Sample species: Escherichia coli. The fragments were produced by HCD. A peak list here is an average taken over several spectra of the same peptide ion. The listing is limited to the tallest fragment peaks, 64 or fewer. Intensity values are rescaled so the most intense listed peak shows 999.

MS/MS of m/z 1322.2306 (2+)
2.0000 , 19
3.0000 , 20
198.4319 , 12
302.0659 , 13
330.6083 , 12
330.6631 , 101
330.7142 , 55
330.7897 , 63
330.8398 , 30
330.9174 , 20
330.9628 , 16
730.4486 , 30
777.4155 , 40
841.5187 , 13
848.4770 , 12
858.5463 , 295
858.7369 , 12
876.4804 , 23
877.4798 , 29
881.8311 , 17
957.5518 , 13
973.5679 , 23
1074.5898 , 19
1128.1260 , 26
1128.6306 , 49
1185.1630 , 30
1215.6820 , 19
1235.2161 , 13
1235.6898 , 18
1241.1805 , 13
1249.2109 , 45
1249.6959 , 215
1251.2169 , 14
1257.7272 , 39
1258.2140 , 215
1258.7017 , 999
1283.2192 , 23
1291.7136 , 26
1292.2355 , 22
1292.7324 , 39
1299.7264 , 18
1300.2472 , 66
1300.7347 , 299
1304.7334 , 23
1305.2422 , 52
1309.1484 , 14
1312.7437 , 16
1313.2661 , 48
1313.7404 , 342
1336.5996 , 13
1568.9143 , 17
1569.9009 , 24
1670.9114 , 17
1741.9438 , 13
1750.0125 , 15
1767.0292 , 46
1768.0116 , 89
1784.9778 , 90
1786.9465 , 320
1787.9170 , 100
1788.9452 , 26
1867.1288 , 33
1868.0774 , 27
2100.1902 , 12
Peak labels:
- 1313.7404: precursor-NH3++
- 858.5463: y7
- 1768.0116: y16
- 1128.6306: b21++ M+1
- 1313.2661: precursor-H2O++
- 1249.2109: b23++
- 777.4155: b7
- 1128.1260: b21++
- 1569.9009: y14
- 973.5679: y8
- 876.4804: b8
- 1074.5898: b10
- 1670.9114: b16
- 1750.0125: y16-H2O
- 841.5187: y7-NH3
Rank 1: LTGMAFRVPTPN(deam)VSVVDLTVRLEK, 90%
Modifications: deamidation on N12; Theoretical neutral mass: 2642.4466 Da; Residues whose order the peaks leave open: L1-R7, P9-T10, P11-V16, L18-R21, L22-E23